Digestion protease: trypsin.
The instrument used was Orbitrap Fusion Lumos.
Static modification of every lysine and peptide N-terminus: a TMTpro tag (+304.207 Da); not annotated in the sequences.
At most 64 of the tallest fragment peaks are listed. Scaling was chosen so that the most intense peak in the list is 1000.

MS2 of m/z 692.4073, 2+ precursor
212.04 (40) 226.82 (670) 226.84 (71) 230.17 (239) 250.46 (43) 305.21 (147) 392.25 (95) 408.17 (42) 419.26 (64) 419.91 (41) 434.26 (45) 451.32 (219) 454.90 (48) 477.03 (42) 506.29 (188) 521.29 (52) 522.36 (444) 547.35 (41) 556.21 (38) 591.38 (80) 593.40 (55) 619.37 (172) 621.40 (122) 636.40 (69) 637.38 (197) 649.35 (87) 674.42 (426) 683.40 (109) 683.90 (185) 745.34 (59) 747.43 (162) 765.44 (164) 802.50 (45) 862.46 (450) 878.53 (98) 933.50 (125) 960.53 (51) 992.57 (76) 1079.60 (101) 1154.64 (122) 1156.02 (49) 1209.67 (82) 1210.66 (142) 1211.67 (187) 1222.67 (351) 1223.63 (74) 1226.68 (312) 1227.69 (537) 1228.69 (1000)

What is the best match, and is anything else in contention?
SNLQDAK [0.99]

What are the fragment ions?
  305.21 intact tag
  392.25 b1
  451.32 y1
  506.29 b2
  522.36 y2
  591.38 a3
  619.37 b3
  637.38 y3
  683.40 precursor-H2O^2
  683.90 precursor-NH3^2
  747.43 b4
  765.44 y4
  862.46 b5
  878.53 y5
  933.50 b6
  992.57 y6

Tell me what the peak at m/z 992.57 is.
Ion y6 is the peak at m/z 992.57: the last 6 residues (NLQDAK), charge 1+.

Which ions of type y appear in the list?
y1, y2, y3, y4, y5 and y6.